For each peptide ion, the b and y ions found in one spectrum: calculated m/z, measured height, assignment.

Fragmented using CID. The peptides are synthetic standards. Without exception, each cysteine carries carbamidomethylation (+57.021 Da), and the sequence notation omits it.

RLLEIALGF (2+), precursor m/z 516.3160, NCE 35
#1 166.086 25 = y1
#2 223.108 56 = y2
#3 270.192 1 = b2
#4 313.205 3 = b5++
#5 336.192 23 = y3
#6 348.724 3 = b6++
#7 383.277 5 = b3
#8 405.266 15 = b7++
#9 407.229 22 = y4
#10 433.777 65 = b8++
#11 512.319 1 = b4
#12 520.313 1 = y5
#13 625.403 26 = b5
#14 649.356 2 = y6
#15 696.440 40 = b6
#16 762.440 1 = y7
#17 809.524 100 = b7
#18 866.546 53 = b8
#19 875.524 2 = y8

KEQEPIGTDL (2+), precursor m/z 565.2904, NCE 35
#1 247.129 43 = y2
#2 258.145 2 = b2
#3 306.653 1 = b5++
#4 348.177 6 = y3
#5 386.203 16 = b3
#6 391.706 1 = b7++
#7 405.198 46 = y4
#8 442.230 4 = b8++
#9 499.743 62 = b9++
#10 515.246 79 = b4
#11 518.282 4 = y5
#12 612.299 3 = b5
#13 615.335 90 = y6
#14 725.383 100 = b6
#15 744.377 21 = y7
#16 782.404 12 = b7
#17 872.436 5 = y8
#18 883.452 59 = b8
#19 998.479 22 = b9
#20 1001.479 1 = y9

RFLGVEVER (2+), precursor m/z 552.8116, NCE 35
#1 175.119 28 = y1
#2 287.179 10 = b5++
#3 304.162 6 = y2
#4 304.177 6 = b2
#5 316.174 1 = y5++
#6 351.700 1 = b6++
#7 401.227 1 = y7++
#8 401.235 1 = b7++
#9 403.230 50 = y3
#10 417.261 4 = b3
#11 465.756 1 = b8++
#12 474.282 4 = b4
#13 532.273 11 = y4
#14 573.351 17 = b5
#15 631.341 3 = y5
#16 688.362 14 = y6
#17 702.393 84 = b6
#18 801.446 59 = y7
#19 801.462 59 = b7
#20 930.504 100 = b8
#21 948.515 55 = y8

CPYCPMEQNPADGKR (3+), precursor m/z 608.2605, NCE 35
#1 175.119 2 = y1
#2 180.621 3 = y3++
#3 238.135 1 = y4++
#4 258.091 4 = b2
#5 303.214 1 = y2
#6 322.180 17 = y6++
#7 360.235 18 = y3
#8 379.201 10 = y7++
#9 421.154 22 = b3
#10 443.230 9 = y8++
#11 475.262 10 = y4
#12 507.752 15 = y9++
#13 546.299 14 = y5
#14 573.272 5 = y10++
#15 581.185 36 = b4
#16 621.798 100 = y11++
#17 643.352 60 = y6
#18 678.237 5 = b5
#19 701.814 34 = y12++
#20 757.395 20 = y7
#21 783.345 60 = y13++
#22 809.278 28 = b6
#23 824.831 3 = b14++
#24 831.872 16 = y14++
#25 885.454 8 = y8
#26 938.320 23 = b7
#27 1014.496 3 = y9
#28 1066.379 7 = b8
#29 1145.537 1 = y10
#30 1180.422 8 = b9
#31 1242.590 1 = y11
#32 1463.539 1 = b12
#33 1520.560 1 = b13

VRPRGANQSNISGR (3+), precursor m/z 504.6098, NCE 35
#1 175.119 7 = y1
#2 177.118 1 = b3++
#3 216.632 1 = y4++
#4 232.140 6 = y2
#5 255.169 8 = b4++
#6 256.177 18 = b2
#7 283.680 1 = b5++
#8 317.169 1 = y6++
#9 319.172 34 = y3
#10 319.198 34 = b6++
#11 376.220 15 = b7++
#12 381.199 1 = y7++
#13 432.257 35 = y4
#14 438.220 1 = y8++
#15 440.249 7 = b8++
#16 473.739 2 = y9++
#17 483.765 9 = b9++
#18 509.331 1 = b4
#19 540.786 30 = b10++
#20 546.299 33 = y5
#21 566.352 2 = b5
#22 580.300 3 = y11++
#23 597.329 20 = b11++
#24 628.826 100 = y12++
#25 633.331 41 = y6
#26 637.389 2 = b6
#27 640.845 24 = b12++
#28 669.355 24 = b13++
#29 751.432 1 = b7
#30 761.390 7 = y7
#31 875.433 2 = y8
#32 879.491 1 = b8
#33 946.470 1 = y9
#34 966.523 1 = b9
#35 1003.492 6 = y10
#36 1080.566 1 = b10
#37 1159.593 1 = y11
#38 1256.645 1 = y12
#39 1337.703 1 = b13

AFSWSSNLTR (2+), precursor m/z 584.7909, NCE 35
#1 175.119 5 = y1
#2 219.113 18 = b2
#3 276.167 15 = y2
#4 295.666 2 = y5++
#5 306.145 19 = b3
#6 339.182 5 = y6++
#7 389.251 9 = y3
#8 432.222 10 = y7++
#9 475.738 64 = y8++
#10 492.224 13 = b4
#11 503.294 19 = y4
#12 549.272 20 = y9++
#13 579.256 2 = b5
#14 590.326 22 = y5
#15 666.288 4 = b6
#16 677.358 89 = y6
#17 780.331 3 = b7
#18 863.437 47 = y7
#19 893.415 9 = b8
#20 950.469 100 = y8
#21 994.463 6 = b9

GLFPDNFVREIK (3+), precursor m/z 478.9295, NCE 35
#1 147.113 1 = y1
#2 171.113 11 = b2
#3 195.123 1 = y3++
#4 260.197 2 = y2
#5 273.174 12 = y4++
#6 318.181 20 = b3
#7 322.708 1 = y5++
#8 396.242 1 = y6++
#9 415.234 1 = b4
#10 453.264 2 = y7++
#11 510.777 2 = y8++
#12 530.261 1 = b5
#13 545.341 1 = y4
#14 559.304 100 = y9++
#15 588.296 3 = b10++
#16 644.409 1 = y5
#17 644.838 1 = b11++
#18 791.372 1 = b7
#19 791.477 1 = y6
#20 905.520 1 = y7

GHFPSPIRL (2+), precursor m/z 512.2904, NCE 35
#1 195.088 30 = b2
#2 249.674 1 = y4++
#3 288.203 1 = y2
#4 293.190 1 = y5++
#5 312.150 1 = b6++
#6 342.156 64 = b3
#7 368.692 1 = b7++
#8 401.287 1 = y3
#9 415.250 4 = y7++
#10 439.209 1 = b4
#11 446.743 4 = b8++
#12 483.780 1 = y8++
#13 498.340 3 = y4
#14 526.241 1 = b5
#15 585.372 2 = y5
#16 623.294 1 = b6
#17 682.425 100 = y6
#18 736.378 1 = b7
#19 829.493 35 = y7
#20 892.479 1 = b8

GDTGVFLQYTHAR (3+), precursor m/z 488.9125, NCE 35
#1 173.056 4 = b2
#2 175.119 3 = y1
#3 192.111 1 = y3++
#4 242.635 3 = y4++
#5 246.156 3 = y2
#6 274.103 5 = b3
#7 324.167 7 = y5++
#8 331.125 3 = b4
#9 383.215 7 = y3
#10 388.196 9 = y6++
#11 430.193 8 = b5
#12 444.738 14 = y7++
#13 484.263 4 = y4
#14 518.272 100 = y8++
#15 567.806 30 = y9++
#16 577.262 3 = b6
#17 596.317 54 = y10++
#18 610.291 6 = b11++
#19 646.841 61 = y11++
#20 647.326 61 = y5
#21 690.346 1 = b7
#22 704.354 1 = y12++
#23 775.385 2 = y6
#24 818.404 1 = b8
#25 1082.515 1 = b10
#26 1134.605 1 = y9
#27 1191.627 1 = y10

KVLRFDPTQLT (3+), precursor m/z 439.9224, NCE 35
#1 171.131 1 = b3++
#2 228.171 1 = b2
#3 233.150 2 = y2
#4 249.182 1 = b4++
#5 341.255 1 = b3
#6 361.208 1 = y3
#7 380.229 17 = b6++
#8 428.756 64 = b7++
#9 462.256 1 = y4
#10 479.279 1 = b8++
#11 489.256 1 = y8++
#12 497.356 1 = b4
#13 543.309 17 = b9++
#14 559.309 1 = y5
#15 595.332 1 = y10++
#16 599.851 100 = b10++
#17 644.424 1 = b5
#18 674.336 1 = y6
#19 759.451 1 = b6
#20 821.404 1 = y7
#21 856.504 1 = b7
#22 957.552 1 = b8
#23 1085.610 1 = b9

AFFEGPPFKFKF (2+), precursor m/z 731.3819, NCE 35
#1 219.113 8 = b2
#2 294.181 17 = y2
#3 366.181 20 = b3
#4 407.237 1 = y6++
#5 441.250 24 = y3
#6 455.763 3 = y7++
#7 484.274 18 = y8++
#8 495.224 19 = b4
#9 511.261 3 = b9++
#10 548.795 14 = y9++
#11 552.245 16 = b5
#12 569.345 18 = y4
#13 622.329 82 = y10++
#14 648.842 63 = b11++
#15 649.298 18 = b6
#16 695.863 14 = y11++
#17 716.413 7 = y5
#18 746.351 20 = b7
#19 813.466 11 = y6
#20 893.419 23 = b8
#21 910.519 100 = y7
#22 967.540 100 = y8
#23 1021.514 30 = b9
#24 1096.583 26 = y9
#25 1168.583 79 = b10
#26 1243.651 14 = y10
#27 1296.678 5 = b11

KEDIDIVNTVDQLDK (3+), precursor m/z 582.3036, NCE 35
#1 187.090 1 = b3++
#2 188.116 1 = y3++
#3 252.145 1 = y4++
#4 258.145 1 = b2
#5 262.140 11 = y2
#6 301.145 1 = b5++
#7 309.658 1 = y5++
#8 357.687 5 = b6++
#9 359.193 5 = y6++
#10 373.172 1 = b3
#11 375.224 3 = y3
#12 407.221 31 = b7++
#13 409.716 10 = y7++
#14 464.243 10 = b8++
#15 466.738 42 = y8++
#16 486.256 4 = b4
#17 503.282 7 = y4
#18 514.767 55 = b9++
#19 516.272 9 = y9++
#20 564.301 71 = b10++
#21 572.814 7 = y10++
#22 601.283 17 = b5
#23 618.309 100 = y5
#24 621.814 5 = b11++
#25 630.328 1 = y11++
#26 685.844 4 = b12++
#27 714.367 95 = b6
#28 717.378 39 = y6
#29 742.386 25 = b13++
#30 744.383 1 = y13++
#31 799.899 52 = b14++
#32 808.904 1 = y14++
#33 813.435 50 = b7
#34 818.425 17 = y7
#35 927.478 18 = b8
#36 932.468 32 = y8
#37 1028.526 5 = b9
#38 1031.537 1 = y9
#39 1127.594 1 = b10
#40 1242.621 1 = b11
#41 1370.680 1 = b12

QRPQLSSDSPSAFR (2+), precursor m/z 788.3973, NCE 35
#1 285.167 3 = b2
#2 322.187 1 = y2
#3 382.220 1 = b3
#4 390.188 1 = y7++
#5 393.224 1 = y3
#6 399.217 1 = b7++
#7 480.257 1 = y4
#8 500.246 3 = b9++
#9 510.278 2 = b4
#10 577.309 5 = y5
#11 592.289 2 = b11++
#12 623.362 2 = b5
#13 646.318 8 = y12++
#14 664.341 100 = y6
#15 701.341 7 = b13++
#16 710.394 2 = b6
#17 724.368 11 = y13++
#18 779.368 95 = y7
#19 797.426 1 = b7
#20 866.400 3 = y8
#21 912.453 80 = b8
#22 953.432 5 = y9
#23 999.485 3 = b9
#24 1066.516 4 = y10
#25 1096.538 1 = b10
#26 1183.570 1 = b11
#27 1194.575 1 = y11
#28 1254.607 2 = b12
#29 1291.628 24 = y12
#30 1401.676 4 = b13
#31 1447.729 1 = y13

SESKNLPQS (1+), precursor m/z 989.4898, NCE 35
#1 304.114 1 = b3
#2 331.161 6 = y3
#3 432.209 1 = b4
#4 444.245 4 = y4
#5 546.252 8 = b5
#6 558.288 1 = y5
#7 659.336 100 = b6
#8 686.383 4 = y6
#9 756.389 4 = b7
#10 773.415 27 = y7
#11 884.447 16 = b8
#12 902.458 2 = y8